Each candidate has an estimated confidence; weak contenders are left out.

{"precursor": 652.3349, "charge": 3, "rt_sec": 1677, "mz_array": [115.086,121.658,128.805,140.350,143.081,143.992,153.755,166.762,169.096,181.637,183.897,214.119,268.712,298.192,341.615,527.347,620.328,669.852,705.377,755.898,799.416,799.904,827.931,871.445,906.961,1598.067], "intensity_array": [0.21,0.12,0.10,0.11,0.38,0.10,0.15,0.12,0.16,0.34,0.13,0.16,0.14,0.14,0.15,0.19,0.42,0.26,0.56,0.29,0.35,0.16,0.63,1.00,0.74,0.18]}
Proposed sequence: AAASGSTAVQSSPPTDRPVR (prob. 0.90)
Mods: none
Elemental formula: C80H135N27O30
Mass error: -2.0 ppm
Explained intensity: 71%
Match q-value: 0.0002
Neutral mass: 1953.983 Da
Specificity: one end was not made by the enzyme
Stretches of unproven order: Q10-D16, R17-R20
Labelled peaks: [(115.09, "a2"), (143.08, "b2"), (214.12, "b3"), (527.35, "y4"), (620.33, "y11++"), (669.85, "y12++"), (705.38, "y13++"), (755.90, "y14++"), (799.42, "y15++"), (827.93, "y16++"), (871.45, "y17++"), (906.96, "y18++")]

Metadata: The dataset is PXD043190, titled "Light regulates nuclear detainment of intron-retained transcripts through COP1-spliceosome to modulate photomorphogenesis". Organism of origin: Arabidopsis thaliana. Sample details: genotype: DCS2 overexpression (YFP tag); treatment: immunoprecipitation bait DCS2 (YFP tag). Proteolytic enzyme: trypsin. Precursors were fragmented using HCD; instrument: Orbitrap Fusion.